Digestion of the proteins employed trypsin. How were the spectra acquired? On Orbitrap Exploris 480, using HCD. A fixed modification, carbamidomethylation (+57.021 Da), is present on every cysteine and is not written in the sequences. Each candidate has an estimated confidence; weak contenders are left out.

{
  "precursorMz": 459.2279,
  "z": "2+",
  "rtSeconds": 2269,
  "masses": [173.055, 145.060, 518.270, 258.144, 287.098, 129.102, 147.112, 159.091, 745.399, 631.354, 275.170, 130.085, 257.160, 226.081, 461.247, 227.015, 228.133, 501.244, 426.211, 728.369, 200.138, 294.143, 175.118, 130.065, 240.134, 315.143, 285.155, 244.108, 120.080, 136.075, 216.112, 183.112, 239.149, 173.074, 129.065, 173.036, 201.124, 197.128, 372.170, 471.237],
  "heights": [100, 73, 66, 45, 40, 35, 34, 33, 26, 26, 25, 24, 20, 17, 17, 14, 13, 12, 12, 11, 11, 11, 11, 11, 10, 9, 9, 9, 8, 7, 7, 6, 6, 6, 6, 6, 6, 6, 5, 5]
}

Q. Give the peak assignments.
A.
| m/z | ion |
|---|---|
| 147.112 | y1 |
| 275.170 | y2 |
| 461.247 | y3 |
| 518.270 | y4 |
| 631.354 | y5 |
| 745.399 | y6 |
| 173.055 | b1 |
| 287.098 | b2 |
| 129.102 | y1-H2O |
| 130.085 | y1-NH3 |
| 257.160 | y2-H2O |
| 258.144 | y2-NH3 |
| 501.244 | y4-NH3 |
| 728.369 | y6-NH3 |
| 145.060 | a1 |
| 200.138 | internal NL-CO |
| 216.112 | internal GW-CO |
| 228.133 | internal NL |
| 244.108 | internal GW |
| 285.155 | internal NLG |
| 315.143 | internal WQ |
| 471.237 | internal NLGW |
| 159.091 | immonium W |

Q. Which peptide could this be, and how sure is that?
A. (+43.01)-ENLGWQK - 90%